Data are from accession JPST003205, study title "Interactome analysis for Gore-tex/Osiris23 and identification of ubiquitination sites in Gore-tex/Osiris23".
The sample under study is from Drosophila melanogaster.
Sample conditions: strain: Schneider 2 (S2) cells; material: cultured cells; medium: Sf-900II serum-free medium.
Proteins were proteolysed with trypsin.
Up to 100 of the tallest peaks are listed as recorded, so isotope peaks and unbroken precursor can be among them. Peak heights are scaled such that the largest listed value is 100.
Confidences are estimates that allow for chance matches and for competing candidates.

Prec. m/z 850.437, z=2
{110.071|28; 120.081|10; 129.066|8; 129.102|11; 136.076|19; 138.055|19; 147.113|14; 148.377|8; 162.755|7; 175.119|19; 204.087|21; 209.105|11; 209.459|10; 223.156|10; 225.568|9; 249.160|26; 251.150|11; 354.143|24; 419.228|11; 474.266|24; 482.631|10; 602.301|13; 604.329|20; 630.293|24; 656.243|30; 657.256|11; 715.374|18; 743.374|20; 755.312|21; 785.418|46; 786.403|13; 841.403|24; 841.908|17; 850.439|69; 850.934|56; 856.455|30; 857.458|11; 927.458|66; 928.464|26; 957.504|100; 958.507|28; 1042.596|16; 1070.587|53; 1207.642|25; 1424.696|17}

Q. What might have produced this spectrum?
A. YISEHLTAPVDELGR
Confidence in the match: high, 99%
Other contenders: none in contention

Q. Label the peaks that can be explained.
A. [(957.504, "y9"), (850.439, "parent^2+"), (850.934, "parent^2+ isotope"), (1070.587, "y10"), (785.418, "y7"), (856.455, "y8"), (958.507, "y9 isotope"), (110.071, "Imm-H"), (249.160, "a2"), (1207.642, "y11"), (354.143, "int SEH"), (474.266, "y4"), (630.293, "b5"), (743.374, "b6"), (604.329, "y11^2+"), (175.119, "y1"), (136.076, "Imm-Y"), (857.458, "y8 isotope"), (251.150, "int HL"), (223.156, "int HL-CO")]

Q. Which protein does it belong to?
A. T-complex protein 1 subunit alpha (CCT1, P12613), residues 134 to 148.

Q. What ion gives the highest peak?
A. m/z 957.504 is labelled y9, which refers to the last 9 residues (TAPVDELGR), charge 1+.